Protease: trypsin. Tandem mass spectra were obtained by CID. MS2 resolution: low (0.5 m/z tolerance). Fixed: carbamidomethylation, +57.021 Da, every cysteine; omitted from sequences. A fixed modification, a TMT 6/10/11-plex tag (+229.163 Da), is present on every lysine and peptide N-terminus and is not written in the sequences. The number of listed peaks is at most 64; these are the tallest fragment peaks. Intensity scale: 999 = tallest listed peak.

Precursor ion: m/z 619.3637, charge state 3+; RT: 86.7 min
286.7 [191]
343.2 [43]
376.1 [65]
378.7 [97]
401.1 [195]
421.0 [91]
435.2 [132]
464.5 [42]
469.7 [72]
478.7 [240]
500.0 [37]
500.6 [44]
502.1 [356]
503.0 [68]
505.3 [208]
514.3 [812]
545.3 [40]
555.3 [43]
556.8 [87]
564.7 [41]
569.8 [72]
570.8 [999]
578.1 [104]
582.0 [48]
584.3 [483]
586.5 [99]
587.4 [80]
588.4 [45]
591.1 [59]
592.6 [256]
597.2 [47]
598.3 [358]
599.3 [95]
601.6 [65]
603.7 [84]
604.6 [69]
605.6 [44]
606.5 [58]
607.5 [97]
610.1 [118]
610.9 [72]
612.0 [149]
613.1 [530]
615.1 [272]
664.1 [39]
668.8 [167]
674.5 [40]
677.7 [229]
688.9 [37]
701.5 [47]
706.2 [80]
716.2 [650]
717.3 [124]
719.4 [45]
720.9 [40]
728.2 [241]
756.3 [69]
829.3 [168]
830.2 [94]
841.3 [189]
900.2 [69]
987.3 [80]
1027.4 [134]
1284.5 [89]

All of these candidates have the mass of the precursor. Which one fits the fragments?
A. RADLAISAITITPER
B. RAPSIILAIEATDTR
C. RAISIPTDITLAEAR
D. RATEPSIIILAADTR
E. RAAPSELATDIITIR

Candidate A. Ion matches (b and y): 21 for A, 1 for B, 4 for C, 2 for D and 5 for E.

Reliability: 99%
Annotation: 286.7 b3++ | 343.2 b4++ | 378.7 b5++ | 401.1 y3 | 435.2 b6++ | 469.7 b7-H2O++ | 478.7 b7++ | 502.1 y4 | 503.0 y4 13C | 505.3 b8-H2O++ | 514.3 b8++ | 570.8 b9++ | 586.5 y11++ | 597.2 y5-H2O | 615.1 y5 | 668.8 b11-H2O++ | 677.7 b11++ | 716.2 y6 | 717.3 y6 13C | 719.4 b12-H2O++ | 728.2 b12++ | 756.3 b5 | 829.3 y7 | 830.2 y7 13C | 841.3 b14++ | 900.2 y8 | 987.3 y9 | 1027.4 b8 | 1284.5 y12